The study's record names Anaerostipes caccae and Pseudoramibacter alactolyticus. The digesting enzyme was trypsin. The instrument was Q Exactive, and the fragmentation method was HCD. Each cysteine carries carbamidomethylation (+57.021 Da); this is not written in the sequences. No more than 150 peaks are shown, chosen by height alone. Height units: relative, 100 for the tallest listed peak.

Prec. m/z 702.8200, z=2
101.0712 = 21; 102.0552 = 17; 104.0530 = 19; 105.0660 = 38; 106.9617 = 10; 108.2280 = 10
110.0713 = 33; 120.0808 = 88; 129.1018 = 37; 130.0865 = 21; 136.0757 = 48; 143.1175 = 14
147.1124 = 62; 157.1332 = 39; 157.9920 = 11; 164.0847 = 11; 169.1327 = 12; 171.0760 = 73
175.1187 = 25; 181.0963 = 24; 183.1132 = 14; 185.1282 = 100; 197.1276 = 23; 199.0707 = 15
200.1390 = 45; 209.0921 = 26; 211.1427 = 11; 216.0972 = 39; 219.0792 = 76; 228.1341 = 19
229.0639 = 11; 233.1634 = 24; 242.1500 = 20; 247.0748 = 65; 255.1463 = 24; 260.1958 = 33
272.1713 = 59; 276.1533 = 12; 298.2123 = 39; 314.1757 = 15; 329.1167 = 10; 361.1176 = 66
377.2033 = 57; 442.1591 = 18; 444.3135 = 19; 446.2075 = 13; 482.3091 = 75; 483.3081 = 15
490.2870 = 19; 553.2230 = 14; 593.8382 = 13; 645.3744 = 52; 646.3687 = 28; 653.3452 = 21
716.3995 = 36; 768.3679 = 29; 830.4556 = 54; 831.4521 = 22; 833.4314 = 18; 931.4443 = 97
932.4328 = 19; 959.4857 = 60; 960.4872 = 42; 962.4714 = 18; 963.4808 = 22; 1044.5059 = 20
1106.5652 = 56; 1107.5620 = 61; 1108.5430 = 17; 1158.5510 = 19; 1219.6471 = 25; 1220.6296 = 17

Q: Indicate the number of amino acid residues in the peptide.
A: The peptide has 11 residues.

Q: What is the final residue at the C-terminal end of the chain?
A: It is lysine (K).

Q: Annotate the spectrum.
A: 147.1124 = y1 +K | 276.1533 = y2 +E | 377.2033 = y3 +T | 490.2870 = y4 +I | 653.3452 = y5 +Y | 768.3679 = y6 +D | 931.4443 = y7 +Y | 1044.5059 = y8 +I | 1158.5510 = y9 +N | 247.0748 = b2 +DM | 361.1176 = b3 +N | 129.1018 = y1-H2O | 130.0865 = y1-NH3 | 229.0639 = b2-H2O | 219.0792 = a2 | 442.1591 = YDY internal | 102.0552 = imm. E | 104.0530 = imm. M | 136.0757 = imm. Y

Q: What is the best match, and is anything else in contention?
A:
1) DMNIYDYITEK	99%
Looks chimeric with: LALFENAYPIPR, 2+, precursor 702.39. Ions: 175.1187 = y1 | 185.1282 = b2 | 272.1713 = y2 | 298.2123 = b3 | 482.3091 = y4 | 645.3744 = y5 | 830.4556 = y7 | 959.4857 = y8 | 1106.5652 = y9 | 1219.6471 = y10